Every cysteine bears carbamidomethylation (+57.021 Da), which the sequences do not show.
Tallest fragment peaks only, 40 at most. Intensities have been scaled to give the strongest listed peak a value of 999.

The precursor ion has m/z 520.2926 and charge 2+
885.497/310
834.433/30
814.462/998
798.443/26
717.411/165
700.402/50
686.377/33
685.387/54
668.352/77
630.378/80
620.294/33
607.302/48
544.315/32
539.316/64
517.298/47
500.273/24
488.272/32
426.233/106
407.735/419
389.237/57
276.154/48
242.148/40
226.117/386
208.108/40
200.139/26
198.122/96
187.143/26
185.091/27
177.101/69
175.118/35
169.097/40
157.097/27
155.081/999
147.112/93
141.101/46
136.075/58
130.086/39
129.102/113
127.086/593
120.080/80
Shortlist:
  GPAPSLQLEK [almost certain, 99%]
Modifications: none | Formula: C46H78N12O15 | Calculated mass: 1038.5710 Da | Mass error: -0.3 ppm | Explained intensity: 87% | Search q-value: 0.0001 | Protein match: FH2 domain-containing protein (CELE_Y55F3AM.13, Q9N362) | Position in protein: 239-248 | Species: Caenorhabditis elegans | Precursor neutral mass: 1038.571 Da | Order not fixed by the main ion series: G1-P2
Peak labels: 127.09 is a2; 129.10 is y1-H2O; 130.09 is y1-NH3; 141.10 is PA-CO internal; 147.11 is y1; 155.08 is b2; 157.10 is PS-CO internal; 169.10 is PA internal; 185.09 is PS internal; 198.12 is a3; 208.11 is b3-H2O; 226.12 is b3; 242.15 is LQ internal; 276.15 is y2; 389.24 is y3; 407.74 is y7++; 426.23 is PSLQ internal; 500.27 is y4-NH3; 517.30 is y4; 539.32 is PSLQL internal; 630.38 is y5; 717.41 is y6; 814.46 is y7; 885.50 is y8

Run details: Source species: Caenorhabditis elegans. Conditions of this sample: material: embryos; treatment: heat stress (26 °C); extract: GFP-Trap immunoprecipitation. Digestion was done with trypsin. Note that the data were acquired on Orbitrap Exploris 480 with HCD fragmentation.